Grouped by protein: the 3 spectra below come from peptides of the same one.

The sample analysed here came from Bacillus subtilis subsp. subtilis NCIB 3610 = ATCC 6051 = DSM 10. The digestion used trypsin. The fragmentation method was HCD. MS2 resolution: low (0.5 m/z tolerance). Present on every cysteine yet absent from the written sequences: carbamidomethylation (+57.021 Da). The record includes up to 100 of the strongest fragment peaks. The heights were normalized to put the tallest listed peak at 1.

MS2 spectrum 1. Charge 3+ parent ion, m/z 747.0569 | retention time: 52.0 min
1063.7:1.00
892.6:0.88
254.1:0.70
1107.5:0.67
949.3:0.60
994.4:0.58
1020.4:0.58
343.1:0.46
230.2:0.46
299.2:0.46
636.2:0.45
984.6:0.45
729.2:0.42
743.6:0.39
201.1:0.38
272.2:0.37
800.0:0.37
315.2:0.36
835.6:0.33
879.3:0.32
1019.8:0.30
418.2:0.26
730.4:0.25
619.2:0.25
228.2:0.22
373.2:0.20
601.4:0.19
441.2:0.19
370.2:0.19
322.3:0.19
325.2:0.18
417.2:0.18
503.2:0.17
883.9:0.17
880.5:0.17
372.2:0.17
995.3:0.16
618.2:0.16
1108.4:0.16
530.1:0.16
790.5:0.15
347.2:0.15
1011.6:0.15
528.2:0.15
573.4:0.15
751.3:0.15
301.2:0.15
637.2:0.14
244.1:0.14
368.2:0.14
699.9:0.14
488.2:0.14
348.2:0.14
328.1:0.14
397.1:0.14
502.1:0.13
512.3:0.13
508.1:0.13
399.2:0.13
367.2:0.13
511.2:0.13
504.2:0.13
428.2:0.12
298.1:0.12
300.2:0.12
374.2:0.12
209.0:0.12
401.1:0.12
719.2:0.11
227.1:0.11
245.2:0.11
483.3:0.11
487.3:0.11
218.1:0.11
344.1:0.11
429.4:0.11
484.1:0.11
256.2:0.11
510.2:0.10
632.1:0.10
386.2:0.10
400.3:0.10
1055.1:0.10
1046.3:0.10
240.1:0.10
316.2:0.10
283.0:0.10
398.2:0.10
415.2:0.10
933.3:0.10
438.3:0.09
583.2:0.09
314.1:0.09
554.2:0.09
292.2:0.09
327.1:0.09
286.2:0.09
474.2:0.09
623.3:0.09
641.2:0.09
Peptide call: ISAAINALSYKLDQDQWFR (confidence 0.99)
Assigned peaks: 201.1 [b2], 244.1 [a3], 272.2 [b3], 343.1 [b4], 428.2 [a5], 508.1 [y3], 618.2 [y9++ or y4-H2O], 619.2 [y4-NH3], 623.3 [b12++ or b7-H2O], 636.2 [y4], 637.2 [y4 M+1], 641.2 [b7], 699.9 [y10++], 743.6 [y11++], 751.3 [y5], 800.0 [y12++], 835.6 [y13++], 879.3 [y6], 892.6 [y14++], 949.3 [y15++], 984.6 [y16++], 994.4 [y7], 995.3 [y7 M+1], 1020.4 [y17++], 1063.7 [y18++], 1107.5 [y8], 1108.4 [y8 M+1]

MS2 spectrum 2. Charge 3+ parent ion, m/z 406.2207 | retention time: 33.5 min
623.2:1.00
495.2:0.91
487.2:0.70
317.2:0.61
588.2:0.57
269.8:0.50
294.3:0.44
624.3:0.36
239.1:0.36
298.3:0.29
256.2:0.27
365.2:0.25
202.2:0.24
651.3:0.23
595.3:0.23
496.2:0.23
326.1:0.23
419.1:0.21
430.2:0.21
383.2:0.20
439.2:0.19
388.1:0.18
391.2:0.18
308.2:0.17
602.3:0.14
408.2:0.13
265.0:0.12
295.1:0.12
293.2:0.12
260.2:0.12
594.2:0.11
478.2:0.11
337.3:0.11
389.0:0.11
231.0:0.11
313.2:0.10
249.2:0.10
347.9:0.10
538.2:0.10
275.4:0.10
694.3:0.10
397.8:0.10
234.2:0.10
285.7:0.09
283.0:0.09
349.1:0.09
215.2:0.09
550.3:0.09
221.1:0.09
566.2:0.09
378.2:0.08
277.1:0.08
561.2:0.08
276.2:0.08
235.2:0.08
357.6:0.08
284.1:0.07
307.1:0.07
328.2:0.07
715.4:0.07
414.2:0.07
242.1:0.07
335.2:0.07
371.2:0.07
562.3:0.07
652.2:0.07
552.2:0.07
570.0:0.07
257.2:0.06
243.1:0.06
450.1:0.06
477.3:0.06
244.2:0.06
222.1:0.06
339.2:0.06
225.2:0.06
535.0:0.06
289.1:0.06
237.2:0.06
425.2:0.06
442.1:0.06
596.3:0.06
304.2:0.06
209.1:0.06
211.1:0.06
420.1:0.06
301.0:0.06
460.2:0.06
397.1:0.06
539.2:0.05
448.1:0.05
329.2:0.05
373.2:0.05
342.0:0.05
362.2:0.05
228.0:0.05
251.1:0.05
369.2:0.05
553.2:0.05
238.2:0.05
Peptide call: VRYFGVSNFK (confidence 0.99)
Assigned peaks: 256.2 [b2], 294.3 [y2], 326.1 [y6++], 408.2 [y3], 419.1 [b3], 420.1 [b3 M+1], 495.2 [y4], 496.2 [y4 M+1], 566.2 [b4], 594.2 [y5], 623.2 [b5], 624.3 [b5 M+1], 651.3 [y6], 652.2 [y6 M+1]

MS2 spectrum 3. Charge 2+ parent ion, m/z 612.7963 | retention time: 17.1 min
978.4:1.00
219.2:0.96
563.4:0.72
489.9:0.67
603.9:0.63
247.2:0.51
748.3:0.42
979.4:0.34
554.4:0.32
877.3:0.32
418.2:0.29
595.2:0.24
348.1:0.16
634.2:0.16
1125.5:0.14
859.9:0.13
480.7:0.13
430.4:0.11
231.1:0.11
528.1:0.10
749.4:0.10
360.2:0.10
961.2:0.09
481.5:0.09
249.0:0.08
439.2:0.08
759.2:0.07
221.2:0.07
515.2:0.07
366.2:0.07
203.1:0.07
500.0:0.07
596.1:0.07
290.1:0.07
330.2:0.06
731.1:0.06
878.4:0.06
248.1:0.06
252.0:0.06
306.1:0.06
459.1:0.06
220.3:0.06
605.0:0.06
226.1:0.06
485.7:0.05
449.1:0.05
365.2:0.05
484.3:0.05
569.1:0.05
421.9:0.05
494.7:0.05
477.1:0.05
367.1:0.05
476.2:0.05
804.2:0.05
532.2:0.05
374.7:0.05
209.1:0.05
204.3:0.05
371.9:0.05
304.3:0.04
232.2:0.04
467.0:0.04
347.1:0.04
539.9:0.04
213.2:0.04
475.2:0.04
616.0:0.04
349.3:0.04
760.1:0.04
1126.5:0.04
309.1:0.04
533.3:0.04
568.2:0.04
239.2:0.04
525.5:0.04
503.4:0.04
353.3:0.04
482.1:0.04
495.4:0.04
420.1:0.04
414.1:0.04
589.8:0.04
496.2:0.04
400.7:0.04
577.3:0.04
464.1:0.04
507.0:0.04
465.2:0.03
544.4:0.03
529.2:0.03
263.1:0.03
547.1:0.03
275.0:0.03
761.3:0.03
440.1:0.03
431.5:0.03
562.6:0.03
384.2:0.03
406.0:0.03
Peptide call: VFTENTDKDR (confidence 0.99)
Assigned peaks: 219.2 [a2], 247.2 [b2], 290.1 [y2], 330.2 [b3-H2O], 348.1 [b3], 418.2 [y3], 439.2 [y7++], 459.1 [b4-H2O], 477.1 [b4], 480.7 [y8-H2O++], 489.9 [y8++], 515.2 [y4-H2O], 554.4 [y9-H2O++], 563.4 [y9++], 603.9 [p-H2O++], 634.2 [y5], 748.3 [y6], 749.4 [y6 M+1], 877.3 [y7], 878.4 [y7 M+1], 978.4 [y8], 979.4 [y8 M+1], 1125.5 [y9], 1126.5 [y9 M+1]

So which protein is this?
Uncharacterized oxidoreductase YcsN (ycsN, P42972).

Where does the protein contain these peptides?
VRYFGVSNFK (152-161), VFTENTDKDR (217-226), ISAAINALSYKLDQDQWFR (271-289).

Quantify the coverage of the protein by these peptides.
39 of 300 amino acid residues (13%).